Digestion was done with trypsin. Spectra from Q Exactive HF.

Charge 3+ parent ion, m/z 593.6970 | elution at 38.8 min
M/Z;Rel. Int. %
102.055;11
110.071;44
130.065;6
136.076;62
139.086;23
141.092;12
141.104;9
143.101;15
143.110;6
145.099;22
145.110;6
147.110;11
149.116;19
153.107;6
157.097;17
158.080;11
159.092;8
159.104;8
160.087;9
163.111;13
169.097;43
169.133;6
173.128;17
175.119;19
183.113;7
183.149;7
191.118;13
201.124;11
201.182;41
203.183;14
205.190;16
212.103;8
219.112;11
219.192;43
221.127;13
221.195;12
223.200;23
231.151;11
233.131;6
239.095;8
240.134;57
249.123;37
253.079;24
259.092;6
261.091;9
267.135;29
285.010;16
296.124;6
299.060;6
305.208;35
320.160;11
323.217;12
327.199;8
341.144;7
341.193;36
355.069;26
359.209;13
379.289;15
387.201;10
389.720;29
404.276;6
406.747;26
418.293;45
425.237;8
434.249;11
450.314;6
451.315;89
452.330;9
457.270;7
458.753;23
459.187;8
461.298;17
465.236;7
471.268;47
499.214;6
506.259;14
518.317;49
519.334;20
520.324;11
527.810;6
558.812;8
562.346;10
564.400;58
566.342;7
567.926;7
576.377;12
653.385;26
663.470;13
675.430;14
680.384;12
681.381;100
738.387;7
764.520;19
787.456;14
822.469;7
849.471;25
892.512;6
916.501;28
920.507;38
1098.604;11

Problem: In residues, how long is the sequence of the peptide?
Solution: 11 residues in total.

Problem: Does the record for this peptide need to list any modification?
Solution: Modified: yes (an iTRAQ 8-plex tag on the N-terminus and an iTRAQ 8-plex tag on K11).

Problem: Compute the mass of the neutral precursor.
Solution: Result 1778.069 Da; calc: (m/z − 1.00728) × 3.

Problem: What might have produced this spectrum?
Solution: (+304.21)-ITGPNEVTVLK(+304.21) (99%)

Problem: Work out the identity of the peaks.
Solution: E immonium 102.055 | b1 418.293 | y1 451.315 | b2 519.334 | y2 564.400 | b3 576.377 | y3 663.470 | y4 764.520 | b5 787.456 | b6 916.501 | b8-H2O 1098.604

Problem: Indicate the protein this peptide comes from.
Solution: Dihydrolipoyl dehydrogenase, mitochondrial (C7M84_017415, A0A423SKE5), residues 34 to 44.

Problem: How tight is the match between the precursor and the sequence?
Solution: With a calculated m/z of 593.6994, the error comes to -4.0 ppm.

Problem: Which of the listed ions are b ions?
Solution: b1, b2, b3, b5 and b6.